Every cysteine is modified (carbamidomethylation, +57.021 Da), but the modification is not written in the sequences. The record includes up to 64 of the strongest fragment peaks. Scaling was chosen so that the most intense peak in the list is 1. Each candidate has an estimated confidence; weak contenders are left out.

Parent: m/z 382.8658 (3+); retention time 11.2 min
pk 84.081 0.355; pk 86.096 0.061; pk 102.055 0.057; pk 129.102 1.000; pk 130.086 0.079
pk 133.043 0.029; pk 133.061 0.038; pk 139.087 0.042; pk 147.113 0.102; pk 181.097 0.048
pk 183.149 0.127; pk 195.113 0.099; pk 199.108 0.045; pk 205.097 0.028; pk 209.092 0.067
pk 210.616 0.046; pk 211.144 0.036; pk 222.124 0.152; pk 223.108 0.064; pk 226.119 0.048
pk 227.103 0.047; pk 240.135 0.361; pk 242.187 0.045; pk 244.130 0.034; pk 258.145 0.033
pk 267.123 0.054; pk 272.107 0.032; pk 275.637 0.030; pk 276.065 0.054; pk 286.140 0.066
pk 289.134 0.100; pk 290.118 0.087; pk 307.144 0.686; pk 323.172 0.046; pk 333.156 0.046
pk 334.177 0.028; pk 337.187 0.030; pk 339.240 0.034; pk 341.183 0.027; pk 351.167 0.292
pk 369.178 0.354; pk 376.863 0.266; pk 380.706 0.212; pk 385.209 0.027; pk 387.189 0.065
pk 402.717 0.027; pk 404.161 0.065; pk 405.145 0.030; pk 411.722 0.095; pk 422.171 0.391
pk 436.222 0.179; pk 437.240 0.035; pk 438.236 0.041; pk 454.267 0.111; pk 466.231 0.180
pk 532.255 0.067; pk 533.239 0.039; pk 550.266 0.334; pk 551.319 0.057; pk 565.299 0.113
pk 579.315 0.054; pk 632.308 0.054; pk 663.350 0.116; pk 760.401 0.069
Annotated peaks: 147.113 y1 +K | 307.144 y2 +C | 422.171 y3 +D | 550.266 y4 +K | 275.637 y4++ | 663.350 y5 +L | 760.401 y6 +P | 380.706 y6++ | 258.145 b2 +EK | 387.189 b3 +E | 129.102 y1-H2O | 130.086 y1-NH3 | 289.134 y2-H2O | 290.118 y2-NH3 | 404.161 y3-H2O | 405.145 y3-NH3 | 532.255 y4-H2O | 533.239 y4-NH3 | 267.123 y4-NH3++ | 323.172 y5-H2O++ | 436.222 y7-H2O++ | 240.135 b2-H2O | 369.178 b3-H2O | 466.231 b4-H2O | 579.315 b5-H2O | 411.722 b7-H2O++ | 102.055 a1 | 376.863 p-H2O+++ | 183.149 internal-PL-CO | 199.108 internal-EP-CO | 209.092 internal-EP-H2O | 211.144 internal-PL | 227.103 internal-EP | 242.187 internal-LK | 244.130 internal-KD | 276.065 internal-DC | 339.240 internal-PLK | 454.267 internal-PLKD | 84.081 Imm-K-NH3 | 86.096 Imm-L/I | 133.043 Imm-C(cam)
Peptide: EKEPLKDCK
Reliability: 99%
Lower-ranked matches: none in contention
Elemental formula: C48H83N13O17S | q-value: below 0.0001 | Organism: Pisum sativum | Residues whose order the peaks leave open: E1-K2

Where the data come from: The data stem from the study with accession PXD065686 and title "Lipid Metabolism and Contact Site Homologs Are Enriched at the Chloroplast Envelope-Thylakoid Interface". This sample is of Lathyrus oleraceus origin. Experimental condition: material: chloroplast membrane fraction; extract: sucrose gradient membrane fraction, in-gel tryptic digest. Protease for the digest: trypsin. Measurements were performed with Orbitrap Eclipse as the instrument.